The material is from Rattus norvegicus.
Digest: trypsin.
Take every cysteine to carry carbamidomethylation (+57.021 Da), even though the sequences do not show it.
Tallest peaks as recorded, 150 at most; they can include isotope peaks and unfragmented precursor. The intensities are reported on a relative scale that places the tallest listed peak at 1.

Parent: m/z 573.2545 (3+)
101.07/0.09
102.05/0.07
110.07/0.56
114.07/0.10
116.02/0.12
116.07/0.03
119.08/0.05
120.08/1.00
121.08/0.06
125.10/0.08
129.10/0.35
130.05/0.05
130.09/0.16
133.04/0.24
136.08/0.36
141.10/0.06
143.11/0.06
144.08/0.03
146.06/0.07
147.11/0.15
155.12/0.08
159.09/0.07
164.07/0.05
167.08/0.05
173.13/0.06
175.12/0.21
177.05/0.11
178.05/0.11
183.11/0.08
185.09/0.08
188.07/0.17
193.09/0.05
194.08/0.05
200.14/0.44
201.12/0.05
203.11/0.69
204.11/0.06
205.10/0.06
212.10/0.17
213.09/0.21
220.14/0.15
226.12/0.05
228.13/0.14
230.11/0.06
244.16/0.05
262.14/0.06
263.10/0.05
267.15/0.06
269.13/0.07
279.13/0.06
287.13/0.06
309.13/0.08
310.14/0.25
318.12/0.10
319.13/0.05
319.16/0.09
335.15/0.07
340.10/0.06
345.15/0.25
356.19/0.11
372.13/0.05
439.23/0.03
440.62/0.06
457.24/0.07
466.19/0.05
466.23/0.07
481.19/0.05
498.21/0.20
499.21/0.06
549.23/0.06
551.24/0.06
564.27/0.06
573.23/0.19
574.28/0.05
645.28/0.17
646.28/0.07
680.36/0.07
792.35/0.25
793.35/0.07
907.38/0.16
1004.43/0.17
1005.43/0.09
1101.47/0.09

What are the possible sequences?
#1 NIQTCPPDFFYCR 99%

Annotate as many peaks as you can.
101.07 -> immonium Q, 120.08 -> immonium F, 121.08 -> immonium F M+1, 133.04 -> immonium C(cam), 136.08 -> immonium Y, 175.12 -> y1, 200.14 -> a2, 228.13 -> b2, 310.14 -> internal PPD, 318.12 -> y2-NH3, 319.13 -> y2-NH3 M+1, 335.15 -> y2, 356.19 -> b3, 439.23 -> b4-H2O, 457.24 -> b4, 481.19 -> y3-NH3, 498.21 -> y3, 499.21 -> y3 M+1, 551.24 -> y8++, 573.23 -> internal DFFY, 645.28 -> y4, 646.28 -> y4 M+1, 792.35 -> y5, 793.35 -> y5 M+1, 907.38 -> y6, 1004.43 -> y7, 1005.43 -> y7 M+1, 1101.47 -> y8